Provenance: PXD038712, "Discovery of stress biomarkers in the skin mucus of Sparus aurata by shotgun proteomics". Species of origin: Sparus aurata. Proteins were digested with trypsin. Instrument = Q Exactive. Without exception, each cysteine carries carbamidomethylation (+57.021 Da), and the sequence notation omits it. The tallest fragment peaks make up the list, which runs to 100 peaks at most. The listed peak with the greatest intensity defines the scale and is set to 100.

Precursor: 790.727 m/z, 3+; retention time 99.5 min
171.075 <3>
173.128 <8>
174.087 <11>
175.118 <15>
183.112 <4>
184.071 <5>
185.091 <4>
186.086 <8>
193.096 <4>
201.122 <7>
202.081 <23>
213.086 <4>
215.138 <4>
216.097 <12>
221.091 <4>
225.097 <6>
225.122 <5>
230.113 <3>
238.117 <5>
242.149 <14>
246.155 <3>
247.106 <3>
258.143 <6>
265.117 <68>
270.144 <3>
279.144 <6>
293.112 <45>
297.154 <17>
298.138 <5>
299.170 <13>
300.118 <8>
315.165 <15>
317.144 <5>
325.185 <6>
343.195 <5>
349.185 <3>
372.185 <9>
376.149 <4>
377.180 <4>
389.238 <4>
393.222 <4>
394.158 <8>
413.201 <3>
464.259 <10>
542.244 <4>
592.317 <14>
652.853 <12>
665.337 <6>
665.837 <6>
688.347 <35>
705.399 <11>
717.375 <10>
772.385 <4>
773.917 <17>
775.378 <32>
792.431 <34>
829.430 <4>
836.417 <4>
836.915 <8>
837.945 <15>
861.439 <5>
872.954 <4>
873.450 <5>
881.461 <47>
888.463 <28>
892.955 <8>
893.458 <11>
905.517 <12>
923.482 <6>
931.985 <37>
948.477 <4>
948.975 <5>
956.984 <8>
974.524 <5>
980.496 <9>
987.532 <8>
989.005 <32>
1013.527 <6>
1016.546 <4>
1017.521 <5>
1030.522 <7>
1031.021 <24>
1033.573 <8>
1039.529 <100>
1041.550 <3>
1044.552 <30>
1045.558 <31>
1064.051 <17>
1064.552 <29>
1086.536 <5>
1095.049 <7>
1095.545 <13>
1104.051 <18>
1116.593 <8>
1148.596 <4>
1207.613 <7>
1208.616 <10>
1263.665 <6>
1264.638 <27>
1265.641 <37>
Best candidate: YETNTSQLERDQISLQAFAR, probability 0.99
Elemental formula: C101H160N30O36
Matched intensity: 52%
Bonds covered: 19 of 19
Source protein: 1-phosphatidylinositol 4,5-bisphosphate phosphodiesterase (PLCB3, A0A671Z1H4)
Residues: 289-308
Organism: Sparus aurata
Measured neutral mass: 2369.159 Da
Ions assigned: 173.128 internal IS-CO; 175.118 y1; 183.112 internal IS-H2O; 201.122 internal IS; 216.097 internal TN; 242.149 internal QL; 246.155 y2; 265.117 a2; 293.112 b2; 317.144 internal TNT; 376.149 b3-H2O; 393.222 y3; 394.158 b3; 464.259 y4; 592.317 y5; 652.853 y11 2+; 705.399 y6; 717.375 y12 2+; 773.917 y13 2+; 792.431 y7; 829.430 y14-NH3 2+; 837.945 y14 2+; 872.954 y15-NH3 2+; 873.450 y15-NH3 2+ iso1; 881.461 y15 2+; 905.517 y8; 931.985 y16 2+; 980.496 y17-NH3 2+; 989.005 y17 2+; 1016.546 y9-NH3; 1030.522 y18-H2O 2+; 1031.021 y18-NH3 2+; 1033.573 y9; 1039.529 y18 2+; 1095.049 y19-H2O 2+; 1095.545 y19-NH3 2+; 1104.051 y19 2+; 1148.596 y10
Probable second peptide in the scan: NSIGYGVLSPSDLEK [z=2] - 202.081 b2; 315.165 b3; 372.185 b4; 389.238 y3; 688.347 y6; 775.378 y7; 888.463 y8; 987.532 y9; 1044.552 y10; 1207.613 y11; 1264.638 y12